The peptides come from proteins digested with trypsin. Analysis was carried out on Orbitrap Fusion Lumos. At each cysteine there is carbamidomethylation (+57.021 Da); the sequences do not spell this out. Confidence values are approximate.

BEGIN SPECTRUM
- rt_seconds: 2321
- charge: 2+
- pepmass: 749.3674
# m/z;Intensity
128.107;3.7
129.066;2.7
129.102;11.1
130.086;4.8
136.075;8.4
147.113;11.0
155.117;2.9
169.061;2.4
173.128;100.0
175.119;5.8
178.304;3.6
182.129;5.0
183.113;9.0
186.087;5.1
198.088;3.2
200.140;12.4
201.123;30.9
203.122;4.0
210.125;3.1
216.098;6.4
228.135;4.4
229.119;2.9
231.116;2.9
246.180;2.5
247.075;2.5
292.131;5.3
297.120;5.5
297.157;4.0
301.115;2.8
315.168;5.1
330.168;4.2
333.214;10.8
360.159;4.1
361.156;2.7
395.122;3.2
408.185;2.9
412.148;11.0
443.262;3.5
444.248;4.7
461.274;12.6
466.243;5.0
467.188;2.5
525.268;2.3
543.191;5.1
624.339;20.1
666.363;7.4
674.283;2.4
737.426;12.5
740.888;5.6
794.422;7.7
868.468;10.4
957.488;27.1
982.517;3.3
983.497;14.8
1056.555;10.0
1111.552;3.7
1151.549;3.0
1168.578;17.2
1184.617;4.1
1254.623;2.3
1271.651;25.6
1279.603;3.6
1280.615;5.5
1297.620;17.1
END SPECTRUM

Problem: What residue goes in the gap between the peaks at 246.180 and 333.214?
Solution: The step is 87.034; serine (S) has residue mass 87.032 and matches it.

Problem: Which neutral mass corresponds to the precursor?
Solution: Neutral mass = 2 × (m/z − 1.00728) = 1496.720 Da.

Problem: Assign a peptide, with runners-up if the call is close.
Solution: {"TVEGQDMLYQSVK": "firm, 99%"}

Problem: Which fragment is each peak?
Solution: [(129.102, "y1-H2O"), (130.086, "y1-NH3"), (136.075, "Imm-Y"), (147.113, "y1"), (173.128, "a2"), (183.113, "b2-H2O"), (186.087, "internal GQ"), (198.088, "internal QS-H2O"), (201.123, "b2"), (216.098, "internal QS"), (229.119, "internal VE"), (246.180, "y2"), (247.075, "internal DM"), (292.131, "internal YQ"), (297.157, "internal QSV-H2O"), (301.115, "internal GQD"), (315.168, "internal QSV"), (330.168, "b3"), (333.214, "y3"), (360.159, "internal DML"), (443.262, "y4-H2O"), (444.248, "y4-NH3"), (461.274, "y4"), (624.339, "y5"), (737.426, "y6"), (868.468, "y7"), (983.497, "y8"), (1111.552, "y9"), (1151.549, "y10-NH3"), (1168.578, "y10"), (1279.603, "y11-H2O"), (1280.615, "y11-NH3"), (1297.620, "y11")]

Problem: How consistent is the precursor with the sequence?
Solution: The calculated value is m/z 749.3663, and the resulting error is +1.4 ppm.

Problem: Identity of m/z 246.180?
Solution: Ion: y2. m/z: 246.180. Corresponds to the last 2 residues (VK), charge 1+.